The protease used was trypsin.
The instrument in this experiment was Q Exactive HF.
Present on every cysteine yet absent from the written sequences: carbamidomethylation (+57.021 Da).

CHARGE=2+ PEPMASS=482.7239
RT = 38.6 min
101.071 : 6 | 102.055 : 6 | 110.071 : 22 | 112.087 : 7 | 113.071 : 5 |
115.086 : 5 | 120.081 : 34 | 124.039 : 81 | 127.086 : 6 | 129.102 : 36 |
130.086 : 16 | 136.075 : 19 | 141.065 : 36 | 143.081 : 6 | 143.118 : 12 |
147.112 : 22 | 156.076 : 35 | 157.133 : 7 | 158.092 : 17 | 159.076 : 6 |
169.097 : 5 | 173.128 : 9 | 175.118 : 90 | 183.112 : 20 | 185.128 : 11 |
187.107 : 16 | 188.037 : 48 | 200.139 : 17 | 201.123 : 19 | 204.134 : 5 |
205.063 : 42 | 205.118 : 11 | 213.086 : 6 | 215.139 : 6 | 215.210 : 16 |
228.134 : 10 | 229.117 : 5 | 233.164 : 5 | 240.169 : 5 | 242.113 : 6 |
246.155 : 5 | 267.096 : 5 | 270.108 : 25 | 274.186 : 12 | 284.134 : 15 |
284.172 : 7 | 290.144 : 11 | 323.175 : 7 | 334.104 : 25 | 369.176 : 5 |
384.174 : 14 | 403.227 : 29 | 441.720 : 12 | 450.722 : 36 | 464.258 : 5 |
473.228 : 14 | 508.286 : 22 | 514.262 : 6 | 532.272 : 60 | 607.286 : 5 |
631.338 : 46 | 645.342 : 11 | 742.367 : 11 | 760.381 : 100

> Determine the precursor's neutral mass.
Subtract 1.00728 from the m/z and multiply the result by 2: 963.433 Da.

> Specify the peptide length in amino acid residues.
Number of residues: 8.

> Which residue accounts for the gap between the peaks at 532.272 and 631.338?
A difference of 99.066 is observed; it matches valine (V), residue mass 99.068.

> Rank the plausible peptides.
GM(ox)EVEIDR
Certainty: 99%

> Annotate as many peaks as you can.
102.055 [imm. E], 112.087 [imm. R-NH3], 141.065 [b2-CH4SO], 158.092 [y1-NH3], 175.118 [y1], 205.063 [b2], 270.108 [b3-CH4SO], 290.144 [y2], 334.104 [b3], 369.176 [b4-CH4SO], 403.227 [y3], 450.722 [parent-CH4SO(2+)], 514.262 [y4-H2O], 532.272 [y4], 631.338 [y5], 742.367 [y6-H2O], 760.381 [y6]

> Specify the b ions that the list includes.
b2 and b3.